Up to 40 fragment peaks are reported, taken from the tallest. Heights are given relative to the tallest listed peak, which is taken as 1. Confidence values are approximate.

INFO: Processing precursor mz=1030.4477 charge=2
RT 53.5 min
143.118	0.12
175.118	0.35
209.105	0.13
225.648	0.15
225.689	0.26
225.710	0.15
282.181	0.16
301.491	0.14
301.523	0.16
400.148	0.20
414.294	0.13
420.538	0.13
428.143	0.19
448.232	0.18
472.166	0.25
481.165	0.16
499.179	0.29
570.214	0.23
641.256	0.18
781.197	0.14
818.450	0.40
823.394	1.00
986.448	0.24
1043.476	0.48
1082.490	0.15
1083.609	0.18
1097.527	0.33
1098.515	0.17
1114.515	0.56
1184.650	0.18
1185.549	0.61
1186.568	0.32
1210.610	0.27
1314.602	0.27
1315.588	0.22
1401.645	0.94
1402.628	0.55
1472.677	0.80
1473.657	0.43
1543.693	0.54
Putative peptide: TGDGDAAASEAAGYPFMC[Carbamidomethyl]LR [confident, 99%]
PTMs: carbamidomethylation on C18 | Calculated mass: 2058.8775 Da | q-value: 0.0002
Peaks accounted for: {"y6": 823.39, "y12": 1401.65, "y13": 1472.68, "y10": 1185.55, "y9": 1114.52, "y14": 1543.69, "y8": 1043.48, "y1": 175.12, "b6-H2O": 499.18, "y11": 1314.60, "y7": 986.45, "b7-H2O": 570.21, "b5-H2O": 428.14, "y3": 448.23, "b8-H2O": 641.26}

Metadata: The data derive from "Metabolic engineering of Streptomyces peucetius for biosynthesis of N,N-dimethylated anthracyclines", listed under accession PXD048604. The biological source of the sample is Streptomyces peucetius subsp. caesius. The protease used was trypsin. The instrument was Q Exactive HF, and the fragmentation method was HCD.